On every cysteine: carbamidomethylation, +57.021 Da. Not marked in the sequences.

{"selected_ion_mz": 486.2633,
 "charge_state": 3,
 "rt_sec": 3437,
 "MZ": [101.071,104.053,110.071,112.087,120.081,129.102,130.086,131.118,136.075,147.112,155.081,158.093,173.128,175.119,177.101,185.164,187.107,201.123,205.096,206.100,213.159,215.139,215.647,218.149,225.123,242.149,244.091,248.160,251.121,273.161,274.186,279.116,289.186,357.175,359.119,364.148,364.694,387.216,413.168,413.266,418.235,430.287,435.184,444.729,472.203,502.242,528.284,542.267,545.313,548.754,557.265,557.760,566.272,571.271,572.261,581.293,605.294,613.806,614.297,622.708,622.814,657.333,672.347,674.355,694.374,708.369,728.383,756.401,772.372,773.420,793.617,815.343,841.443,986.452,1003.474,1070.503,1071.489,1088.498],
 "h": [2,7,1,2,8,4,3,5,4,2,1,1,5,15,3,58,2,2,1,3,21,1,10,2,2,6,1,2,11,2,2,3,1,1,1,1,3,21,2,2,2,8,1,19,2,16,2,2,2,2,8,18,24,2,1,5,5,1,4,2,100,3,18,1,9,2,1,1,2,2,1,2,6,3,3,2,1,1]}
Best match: LVLQDDVEDVRR (prob. 99%)
Chemical formula: C61H105N19O22 | Share of listed intensity explained: 75% | Bonds covered: 10 of 11 | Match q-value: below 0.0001 | Protein: non-specific serine/threonine protein kinase (AXG93_725s1170, A0A176WDV6) | Protein positions: 69-80 | Order not shown by the fragments: V10-R11
Identified fragments: y1 175.12, y3 430.29, y3++ 215.65, y4 545.31, y4++ 273.16, y5 674.36, y6 773.42, y6++ 387.22, y7++ 444.73, y8 1003.47, y8++ 502.24, y9++ 566.27, y10++ 622.81, y11++ 672.35, b2 213.16, y1-NH3 158.09, y4-NH3 528.28, y5-NH3 657.33, y6-NH3 756.40, y8-NH3 986.45, y9-H2O++ 557.27, y9-NH3++ 557.76, y10-H2O++ 613.81, y10-NH3++ 614.30, a2 185.16, internal LQ 242.15, internal QD 244.09, internal LQD 357.18, internal QDD 359.12, internal LQDD 472.20, imm Q 101.07, imm R-NH3 112.09
Further peaks fit a co-eluting peptide: MFIYEAAK, 2+, precursor 486.75. Ions: y1 147.11, y2 218.15, b2 279.12, y3 289.19, y5 581.29, y6 694.37, y7 841.44

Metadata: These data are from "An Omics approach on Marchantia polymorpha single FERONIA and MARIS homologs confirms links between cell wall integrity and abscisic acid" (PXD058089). Organism of origin: Marchantia polymorpha. Sample details: run type: fraction series; material: thallus with rhizoids; pooled conditions: Tak-1, Tak-2, Mpfer-1, Mpmri-1; extract: strong cation exchange fractionation; fraction: SCX fraction 8. Proteins were cut into peptides with trypsin. The measurements used Q Exactive Plus as the mass spectrometer and HCD for fragmentation.